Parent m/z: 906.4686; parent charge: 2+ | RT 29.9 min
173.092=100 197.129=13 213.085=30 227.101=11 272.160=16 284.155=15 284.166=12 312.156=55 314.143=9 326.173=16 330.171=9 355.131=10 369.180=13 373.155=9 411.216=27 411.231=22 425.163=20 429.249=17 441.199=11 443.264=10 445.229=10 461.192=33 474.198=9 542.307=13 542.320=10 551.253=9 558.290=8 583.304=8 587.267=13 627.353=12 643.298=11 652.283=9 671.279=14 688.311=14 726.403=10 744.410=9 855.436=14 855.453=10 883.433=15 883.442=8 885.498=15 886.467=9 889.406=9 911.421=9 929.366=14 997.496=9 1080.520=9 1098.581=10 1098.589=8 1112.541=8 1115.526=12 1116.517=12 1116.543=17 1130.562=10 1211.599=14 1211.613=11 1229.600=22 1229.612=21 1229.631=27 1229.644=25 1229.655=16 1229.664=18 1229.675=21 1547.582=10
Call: ITEVVTTEENIPDVVPG
Confidence in the match: 0.90
Calculated mass: 1810.9200 Da
Cleavages seen: 6 of 16
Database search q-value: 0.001
From protein: Interferon gamma receptor 1 (IFNGR1, P15260)
Neutral mass: 1810.923 Da
Order not fixed by the main ion series: I1-V5, E8-N10, P12-V14, P16-G17
Labelled peaks: y(2) 173.09, b(2)-H2O 197.13, y(3) 272.16, internal PDV 312.16, b(3)-H2O 326.17, internal TEV 330.17, internal TTEE 461.19, b(5) 542.32, y(6) 583.30, b(7)-H2O 726.40, b(7) 744.41, b(8)-H2O 855.45, b(10) 1116.54, b(11)-H2O 1211.61, b(11) 1229.63

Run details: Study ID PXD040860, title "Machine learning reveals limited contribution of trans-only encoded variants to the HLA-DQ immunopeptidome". The sample derives from Homo sapiens. Experimental condition: run type: fraction series; strain: IHW09093; material: HLA-homozygous B lymphoblastoid cells; medium: RPMI with 15% fetal bovine serum and sodium pyruvate; extract: HLA-DQ-bound peptides (SPVL3 antibody affinity eluate); fraction: RP-HPLC fraction 22. Proteolytic digestion was not part of the sample preparation. Analysis was carried out on TripleTOF 5600.